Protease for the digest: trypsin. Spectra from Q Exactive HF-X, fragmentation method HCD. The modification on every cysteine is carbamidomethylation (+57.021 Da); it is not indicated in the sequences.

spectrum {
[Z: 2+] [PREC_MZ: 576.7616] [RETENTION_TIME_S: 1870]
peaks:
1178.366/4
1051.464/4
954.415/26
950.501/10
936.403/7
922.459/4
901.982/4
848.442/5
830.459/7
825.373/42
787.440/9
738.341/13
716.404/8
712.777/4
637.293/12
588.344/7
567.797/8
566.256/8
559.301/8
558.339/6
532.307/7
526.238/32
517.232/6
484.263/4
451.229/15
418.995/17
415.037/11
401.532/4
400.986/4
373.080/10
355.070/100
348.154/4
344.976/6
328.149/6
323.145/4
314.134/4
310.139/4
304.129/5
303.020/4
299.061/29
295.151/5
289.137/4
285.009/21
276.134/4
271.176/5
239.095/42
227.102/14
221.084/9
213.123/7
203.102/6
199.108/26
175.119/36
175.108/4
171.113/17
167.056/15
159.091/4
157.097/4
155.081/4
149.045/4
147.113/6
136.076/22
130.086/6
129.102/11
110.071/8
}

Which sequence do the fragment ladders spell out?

Precursor m/z = 576.7616, charge = 2+, neutral mass = 1151.509 Da.

y-ion series, C-terminus onward, starting at 19.018 (water plus a proton):
y1 175.119: +156.101 = R
y3 451.229: +276.110 = a gap that may be E + F (this step gives no order)
y4 566.256: +115.027 = D
y5 637.293: +71.037 = A
y6 738.341: +101.048 = T
y7 825.373: +87.032 = S
y8 954.415: +129.042 = E
y9 1051.464: +97.049 = P
The whole peptide (MH+) lies 101.05 above the last y ion, matching T

Stepping through the b ions from the N-terminus, beginning from a proton (1.007):
b2 199.108: +198.101 = a gap that may be P + T (this step gives no order)
b3 328.149: +129.041 = E

Sequence with mass gaps: TPESTAD{276.110}R.

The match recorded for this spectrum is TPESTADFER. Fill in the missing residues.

276.110 Da is FE, whose residues add up to 276.111.
Calculated mass 1151.509 Da; observed 1151.509 Da.

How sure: confident
Assigned peaks: a2 = 171.11, y1 = 175.12, b2 = 199.11, b3-H2O = 310.14, internal PES = 314.13, b3 = 328.15, y3 = 451.23, y9-H2O²⁺ = 517.23, y9²⁺ = 526.24, y4 = 566.26, y5 = 637.29, y6 = 738.34, y7 = 825.37, y8-H2O = 936.40, y8 = 954.42, y9 = 1051.46